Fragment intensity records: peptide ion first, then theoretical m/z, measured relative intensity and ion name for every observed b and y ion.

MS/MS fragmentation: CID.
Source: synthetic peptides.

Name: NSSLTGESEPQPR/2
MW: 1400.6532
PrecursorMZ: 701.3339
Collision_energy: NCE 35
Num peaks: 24
272.172 18 y2
289.114 2 b3
400.230 2 y3
402.198 4 b4
450.215 2 y8 2+
497.283 100 y4
500.738 4 y9 2+
503.246 14 b5
557.280 4 y10 2+
560.267 2 b6
600.796 16 y11 2+
626.326 42 y5
644.312 10 y12 2+
689.310 10 b7
713.358 48 y6
776.342 8 b8
842.400 18 y7
899.422 62 y8
905.385 32 b9
1000.469 70 y9
1002.437 4 b10
1113.553 18 y10
1130.496 20 b11
1200.585 8 y11

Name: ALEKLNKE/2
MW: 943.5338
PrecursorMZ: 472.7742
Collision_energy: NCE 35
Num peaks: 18
148.060 14 y1
185.128 53 b2
221.637 3 b4 2+
276.155 17 y2
314.171 11 b3
316.192 5 y5 2+
380.714 30 y6 2+
390.198 36 y3
399.248 16 b7 2+
437.256 53 y7 2+
442.266 14 b4
503.282 36 y4
555.350 20 b5
631.377 61 y5
669.393 31 b6
760.420 100 y6
797.488 36 b7
873.504 2 y7

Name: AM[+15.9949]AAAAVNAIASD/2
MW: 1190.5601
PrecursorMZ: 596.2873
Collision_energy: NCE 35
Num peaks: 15
219.080 46 b2
290.117 29 b3
361.154 29 b4
405.198 3 y4
432.191 23 b5
476.235 9 y5
503.228 26 b6
590.278 11 y6
689.346 14 y7
716.340 9 b8
760.384 20 y8
787.377 11 b9
831.421 43 y9
902.458 57 y10
973.495 100 y11

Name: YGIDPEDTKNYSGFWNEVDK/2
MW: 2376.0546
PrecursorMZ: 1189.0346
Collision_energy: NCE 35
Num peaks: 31
361.208 1 y3
449.203 2 b4
490.251 1 y4
604.294 2 y5
675.298 2 b6
790.325 13 b7
794.376 5 y13 2+
851.889 3 y14 2+
891.373 8 b8
916.410 2 y15 2+
937.441 2 y7
964.937 100 y16 2+
994.463 8 y8
1008.934 2 b17 2+
1019.468 3 b9
1022.450 8 y17 2+
1058.468 3 b18 2+
1078.992 1 y18 2+
1081.495 14 y9
1107.503 4 y19 2+
1115.982 10 b19 2+
1133.511 4 b10
1244.558 8 y10
1296.574 5 b11
1358.601 13 y11
1383.606 4 b12
1486.696 3 y12
1587.744 20 y13
1702.771 3 y14
1773.776 3 b15
1928.866 5 y16

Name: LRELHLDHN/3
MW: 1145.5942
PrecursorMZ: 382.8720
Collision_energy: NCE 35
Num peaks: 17
133.061 11 y1
200.121 2 b3 2+
249.619 2 y4 2+
270.120 12 y2
318.148 19 y5 2+
325.193 35 b5 2+
374.690 57 y6 2+
399.235 41 b3
439.212 26 y7 2+
498.231 43 y4
507.778 100 b8 2+
512.319 18 b4
517.262 35 y8 2+
635.290 2 y5
649.378 8 b5
762.462 5 b6
877.416 12 y7

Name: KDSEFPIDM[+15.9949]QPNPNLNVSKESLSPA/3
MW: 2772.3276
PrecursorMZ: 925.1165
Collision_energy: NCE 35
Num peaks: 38
274.140 1 y3
460.204 2 b4
603.298 1 y6
604.269 2 b10 2+
607.272 16 b5
678.362 10 y13 2+
704.325 2 b6
709.816 4 b12 2+
731.393 6 y7
735.383 2 y14 2+
758.343 2 b13 2+
783.910 19 y15 2+
815.364 5 b14 2+
817.409 9 b7
818.425 17 y8
847.939 5 y16 2+
871.906 13 b15 2+
917.494 3 y9
932.436 3 b8
978.970 13 y18 2+
1021.978 2 b18 2+
1031.537 9 y10
1035.512 2 y19 2+
1079.471 3 b9
1084.039 34 y20 2+
1086.026 3 b19 2+
1144.621 4 y11
1150.547 4 b20 2+
1157.573 6 y21 2+
1194.063 3 b21 2+
1207.530 9 b10
1250.605 33 b22 2+
1258.664 1 y12
1265.610 2 y23 2+
1294.121 100 b23 2+
1355.717 6 y13
1418.626 7 b12
1566.812 1 y15

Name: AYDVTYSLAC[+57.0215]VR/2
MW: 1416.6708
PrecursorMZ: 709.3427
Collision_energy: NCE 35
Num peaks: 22
235.108 5 b2
274.187 10 y2
350.135 28 b3
434.218 78 y3
449.203 17 b4
485.245 2 y8 2+
505.255 100 y4
534.779 2 y9 2+
550.251 25 b5
592.292 7 y10 2+
618.339 37 y5
673.824 5 y11 2+
705.371 3 y6
800.346 11 b7
868.435 80 y7
913.430 26 b8
969.482 85 y8
984.467 34 b9
1068.551 13 y9
1144.498 9 b10
1183.578 15 y10
1243.566 18 b11

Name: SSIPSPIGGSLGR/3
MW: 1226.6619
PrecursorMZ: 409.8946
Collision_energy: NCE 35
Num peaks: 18
173.116 6 y3 2+
175.119 100 y1
216.632 4 y4 2+
232.140 21 y2
245.143 9 y5 2+
273.653 28 y6 2+
288.155 13 b3
330.195 6 y7 2+
345.224 13 y3
432.257 11 y4
470.764 11 y10 2+
472.240 15 b5
489.278 30 y5
527.306 30 y11 2+
546.299 74 y6
569.293 2 b6
659.383 4 y7
682.377 2 b7

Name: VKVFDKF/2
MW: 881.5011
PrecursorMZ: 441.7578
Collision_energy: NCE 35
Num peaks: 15
166.086 15 y1
228.171 27 b2
294.181 18 y2
295.171 4 b5 2+
327.239 14 b3
328.176 2 y5 2+
359.218 11 b6 2+
392.224 25 y6 2+
409.208 8 y3
474.307 3 b4
556.277 26 y4
589.334 23 b5
655.345 100 y5
717.429 26 b6
783.440 3 y6

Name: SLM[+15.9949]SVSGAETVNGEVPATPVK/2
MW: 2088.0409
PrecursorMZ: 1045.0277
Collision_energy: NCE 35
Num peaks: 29
343.234 11 y3
444.282 7 y4
534.259 2 b5
612.372 100 y6
621.291 2 b6
678.313 1 b7
711.440 15 y7
749.350 3 b8
840.483 3 y8
878.392 6 b9
897.504 14 y9
944.970 4 y19 2+
979.440 4 b10
1011.547 37 y10
1078.509 5 b11
1110.615 10 y11
1192.551 6 b12
1211.663 19 y12
1249.573 1 b13
1340.706 15 y13
1378.615 8 b14
1411.743 4 y14
1468.764 12 y15
1477.684 55 b15
1555.796 25 y16
1645.774 7 b17
1741.897 2 y18
1746.821 15 b18
1942.943 2 b20